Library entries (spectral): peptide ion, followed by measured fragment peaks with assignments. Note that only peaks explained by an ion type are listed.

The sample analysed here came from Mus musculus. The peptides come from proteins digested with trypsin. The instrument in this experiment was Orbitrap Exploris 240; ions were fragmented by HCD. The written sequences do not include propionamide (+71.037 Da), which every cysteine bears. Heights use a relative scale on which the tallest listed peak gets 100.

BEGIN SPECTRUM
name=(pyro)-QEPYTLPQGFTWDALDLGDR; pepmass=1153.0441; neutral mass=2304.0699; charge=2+
productMz=175.119 rel=8.07 label=y1
productMz=226.118 rel=5.04 label=internal-PQ
productMz=233.129 rel=5.53 label=internal-PY-CO
productMz=261.125 rel=3.63 label=internal-PY
productMz=283.139 rel=3.05 label=internal-PQG
productMz=338.134 rel=4.78 label=b3
productMz=344.160 rel=58.25 label=internal-PYT-H2O
productMz=347.171 rel=6.73 label=y3
productMz=362.172 rel=9.52 label=internal-PYT
productMz=430.210 rel=2.84 label=internal-PQGF
productMz=460.251 rel=16.58 label=y4
productMz=473.204 rel=2.52 label=a4
productMz=501.203 rel=3.74 label=b4
productMz=531.256 rel=3.17 label=internal-PQGFT
productMz=575.273 rel=6.24 label=y5
productMz=584.234 rel=39.36 label=b5-H2O
productMz=602.243 rel=11.76 label=b5
productMz=688.357 rel=2.72 label=y6
productMz=697.322 rel=8.18 label=b6-H2O
productMz=738.355 rel=1.66 label=y13-H2O(2+)
productMz=738.845 rel=1.93 label=y13-NH3(2+)
productMz=759.397 rel=13.50 label=y7
productMz=786.863 rel=2.04 label=y14-H2O(2+)
productMz=787.363 rel=2.61 label=y14-NH3(2+)
productMz=795.878 rel=18.97 label=y14(2+)
productMz=874.430 rel=5.25 label=y8
productMz=1060.504 rel=8.24 label=y9
productMz=1161.561 rel=12.76 label=y10
productMz=1308.627 rel=3.15 label=y11
productMz=1365.643 rel=12.83 label=y12
productMz=1493.691 rel=1.86 label=y13
productMz=1572.722 rel=3.33 label=y14-H2O
productMz=1573.735 rel=3.73 label=y14-NH3
productMz=1590.753 rel=100.00 label=y14
productMz=1703.826 rel=5.41 label=y15
END SPECTRUM
Match confidence: 0.99